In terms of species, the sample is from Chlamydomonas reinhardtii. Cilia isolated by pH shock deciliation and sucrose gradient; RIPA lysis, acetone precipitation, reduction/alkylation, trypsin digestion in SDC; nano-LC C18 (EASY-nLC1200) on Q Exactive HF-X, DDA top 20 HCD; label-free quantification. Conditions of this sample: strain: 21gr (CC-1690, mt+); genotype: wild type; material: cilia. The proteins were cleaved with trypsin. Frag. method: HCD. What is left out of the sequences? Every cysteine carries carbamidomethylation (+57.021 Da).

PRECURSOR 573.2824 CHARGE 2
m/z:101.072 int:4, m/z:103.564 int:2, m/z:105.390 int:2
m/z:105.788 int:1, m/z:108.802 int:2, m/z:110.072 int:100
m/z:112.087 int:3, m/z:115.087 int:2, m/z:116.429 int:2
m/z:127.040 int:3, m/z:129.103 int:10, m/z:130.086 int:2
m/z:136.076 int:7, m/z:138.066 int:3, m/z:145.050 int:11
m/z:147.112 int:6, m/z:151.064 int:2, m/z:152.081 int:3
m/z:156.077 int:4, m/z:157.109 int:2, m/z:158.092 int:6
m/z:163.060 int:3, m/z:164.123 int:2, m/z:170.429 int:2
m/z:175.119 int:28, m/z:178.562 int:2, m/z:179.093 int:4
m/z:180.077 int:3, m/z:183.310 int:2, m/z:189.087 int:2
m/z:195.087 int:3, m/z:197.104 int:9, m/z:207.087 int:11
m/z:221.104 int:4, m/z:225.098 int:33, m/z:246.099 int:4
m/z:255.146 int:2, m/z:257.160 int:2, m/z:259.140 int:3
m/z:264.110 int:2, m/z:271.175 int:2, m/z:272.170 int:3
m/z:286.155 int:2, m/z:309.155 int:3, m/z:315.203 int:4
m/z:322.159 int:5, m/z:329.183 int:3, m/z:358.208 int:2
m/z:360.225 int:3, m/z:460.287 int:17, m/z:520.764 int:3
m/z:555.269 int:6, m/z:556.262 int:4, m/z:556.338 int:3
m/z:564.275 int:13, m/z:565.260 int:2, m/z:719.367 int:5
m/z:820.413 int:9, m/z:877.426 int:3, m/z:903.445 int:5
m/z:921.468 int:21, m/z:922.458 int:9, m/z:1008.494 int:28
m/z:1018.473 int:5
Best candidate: HSTTSGDATLR, almost certain
Modifications: none; Chemical formula: C45H76N16O19; Theoretical neutral mass: 1144.5473 Da; Error: +2.6 ppm; Explained intensity: 65%; Bond coverage: 6 of 10; Protein match: Flagellar associated protein (CHLRE_03g199500v5, A0A2K3DZI2); Species: Chlamydomonas reinhardtii; Precursor neutral mass: 1144.550 Da; Residues whose order the peaks leave open: S5-D7, A8-L10
Peaks accounted for: 110.072 (imm H), 112.087 (imm R-NH3), 157.109 (y1-H2O), 158.092 (y1-NH3), 175.119 (y1), 189.087 (internal-ST), 197.104 (a2), 207.087 (b2-H2O), 225.098 (b2), 271.175 (y2-NH3), 460.287 (y4), 564.275 (precursor-H2O++), 719.367 (y7), 820.413 (y8), 903.445 (y9-H2O), 921.468 (y9), 1008.494 (y10)